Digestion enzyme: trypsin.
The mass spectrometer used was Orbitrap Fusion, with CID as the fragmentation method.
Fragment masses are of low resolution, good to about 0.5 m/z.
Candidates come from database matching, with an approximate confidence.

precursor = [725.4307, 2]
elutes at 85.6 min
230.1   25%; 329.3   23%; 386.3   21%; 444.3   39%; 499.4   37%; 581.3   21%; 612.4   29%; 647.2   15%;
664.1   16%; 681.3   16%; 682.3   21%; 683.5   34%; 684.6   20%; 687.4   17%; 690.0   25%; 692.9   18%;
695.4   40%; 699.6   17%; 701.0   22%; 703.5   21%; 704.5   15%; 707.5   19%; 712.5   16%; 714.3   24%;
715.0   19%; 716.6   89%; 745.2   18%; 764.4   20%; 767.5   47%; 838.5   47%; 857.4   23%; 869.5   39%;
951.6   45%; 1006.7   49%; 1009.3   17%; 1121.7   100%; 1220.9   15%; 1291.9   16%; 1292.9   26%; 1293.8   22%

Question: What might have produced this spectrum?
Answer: [+229.1629]-VGIIAWHPTAR
Match probability: 99%
Competing matches: none

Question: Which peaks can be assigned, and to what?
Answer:
mz,ion
329.3,b1
386.3,b2
444.3,y4
499.4,b3
581.3,y5
612.4,b4
683.5,b5
684.6,b5 isotope
716.6,parent-H2O++
767.5,y6
838.5,y7
869.5,b6
951.6,y8
1006.7,b7
1121.7,y10

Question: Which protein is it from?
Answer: Coronin-1B (CORO1B, Q9BR76), residues 135 to 145.